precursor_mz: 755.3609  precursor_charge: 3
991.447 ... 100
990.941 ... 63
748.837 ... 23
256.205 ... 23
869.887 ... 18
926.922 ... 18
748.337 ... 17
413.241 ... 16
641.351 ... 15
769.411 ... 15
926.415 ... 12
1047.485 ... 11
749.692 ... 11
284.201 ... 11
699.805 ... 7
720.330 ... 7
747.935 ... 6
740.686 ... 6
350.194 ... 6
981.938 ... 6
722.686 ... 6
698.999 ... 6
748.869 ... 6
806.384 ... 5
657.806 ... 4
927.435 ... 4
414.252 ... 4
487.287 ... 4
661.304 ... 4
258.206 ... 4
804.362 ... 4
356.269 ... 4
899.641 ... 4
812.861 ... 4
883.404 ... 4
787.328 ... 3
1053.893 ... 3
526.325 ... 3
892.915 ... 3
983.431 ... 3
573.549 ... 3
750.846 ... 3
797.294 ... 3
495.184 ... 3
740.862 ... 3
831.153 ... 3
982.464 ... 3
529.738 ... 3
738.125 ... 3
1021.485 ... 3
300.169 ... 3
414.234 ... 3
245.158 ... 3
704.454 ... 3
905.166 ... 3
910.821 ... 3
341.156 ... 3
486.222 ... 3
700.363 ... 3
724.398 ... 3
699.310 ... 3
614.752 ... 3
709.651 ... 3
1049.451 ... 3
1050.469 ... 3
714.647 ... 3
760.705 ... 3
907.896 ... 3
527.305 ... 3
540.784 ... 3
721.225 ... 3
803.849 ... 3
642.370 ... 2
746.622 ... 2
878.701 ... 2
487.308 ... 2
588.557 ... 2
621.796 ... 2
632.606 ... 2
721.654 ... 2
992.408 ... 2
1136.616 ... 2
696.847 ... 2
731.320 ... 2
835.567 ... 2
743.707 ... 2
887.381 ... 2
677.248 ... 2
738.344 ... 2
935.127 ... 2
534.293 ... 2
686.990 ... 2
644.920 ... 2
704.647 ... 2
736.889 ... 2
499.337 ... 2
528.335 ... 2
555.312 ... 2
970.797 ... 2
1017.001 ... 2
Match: [Carbamidomethyl]-LLELDQPPQDDEDPDSPKR, 0.85
Formula: C95H150N26O38
Precursor mass error: +0.2 ppm
Explained intensity: 61%
Bonds covered: 9 of 18
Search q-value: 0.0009
Species: Bos taurus
Stretches of unproven order: P8-D10, D11-D13, P14-R19
Labelled peaks: 350.19 y6++, 529.74 y9++, 699.81 y12++, 748.34 y13++, 869.89 y15++, 926.42 y16++, 990.94 y17++, 1047.49 y18++, 284.20 b2, 413.24 b3, 526.33 b4, 641.35 b5, 769.41 b6, 803.85 y14-NH3++, 981.94 y17-H2O++, 256.21 a2, 749.69 p-NH3+++, 486.22 ELDQ internal, 748.84 y13++ iso1, 926.92 y16++ iso1, 991.45 y17++ iso1

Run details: The sample comes from Bos taurus. Experimental condition: material: feces; setting: rewilded free-ranging herd, forest and coastal foraging; extract: microbial cell protein, in-gel tryptic digest. The proteins had been digested by trypsin. Note that the instrument was timsTOF Pro.